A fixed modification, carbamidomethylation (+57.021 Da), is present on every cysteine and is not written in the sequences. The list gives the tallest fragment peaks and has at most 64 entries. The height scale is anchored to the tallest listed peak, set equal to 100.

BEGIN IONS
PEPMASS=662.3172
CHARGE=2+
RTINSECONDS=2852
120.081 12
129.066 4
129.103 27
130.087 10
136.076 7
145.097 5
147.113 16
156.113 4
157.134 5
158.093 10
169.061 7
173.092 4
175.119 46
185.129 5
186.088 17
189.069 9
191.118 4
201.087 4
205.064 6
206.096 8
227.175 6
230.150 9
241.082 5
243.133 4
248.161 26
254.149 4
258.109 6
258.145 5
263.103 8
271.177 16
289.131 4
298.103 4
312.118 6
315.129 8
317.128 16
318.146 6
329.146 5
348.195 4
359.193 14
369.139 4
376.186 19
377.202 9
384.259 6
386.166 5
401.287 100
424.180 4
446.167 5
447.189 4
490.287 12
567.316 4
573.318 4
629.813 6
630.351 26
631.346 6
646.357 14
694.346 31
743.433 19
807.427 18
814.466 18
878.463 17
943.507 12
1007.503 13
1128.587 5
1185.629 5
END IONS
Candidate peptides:
1. MGQEALGM(+15.99)IETK [0.99]
PTMs: oxidation on M8 | Elemental formula: C54H94N14O20S2 | Theoretical neutral mass: 1322.6210 Da | Error: -0.9 ppm | Share of listed intensity explained: 43% | Backbone bonds with an ion: 9 of 11 | Measured neutral mass: 1322.620 Da
Annotated peaks:
ion	m/z
y1	147.113
y2	248.161
y3	377.202
y4	490.287
y6	694.346
y7	807.427
y8	878.463
y9	1007.503
b2	189.069
b3	317.128
b4	446.167
y1-H2O	129.103
y1-NH3	130.087
y2-H2O	230.150
y3-H2O	359.193
y7-CH4SO	743.433
y8-CH4SO	814.466
y9-CH4SO	943.507
y11-CH4SO	1128.587
a3	289.131
int(GQE)	315.129
int(LGM(+15.99))	318.146
int(QEA)	329.146
int(GQEA)	386.166
int(GM(+15.99)IE)	447.189

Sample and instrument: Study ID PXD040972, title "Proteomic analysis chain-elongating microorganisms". Recorded for this sample: organism: Clostridium kluyveri-dominated enrichment culture; material: cell pellet; medium: mineral medium. Peptides were produced with trypsin as the protease. Fragmentation by HCD; spectra measured on Q Exactive.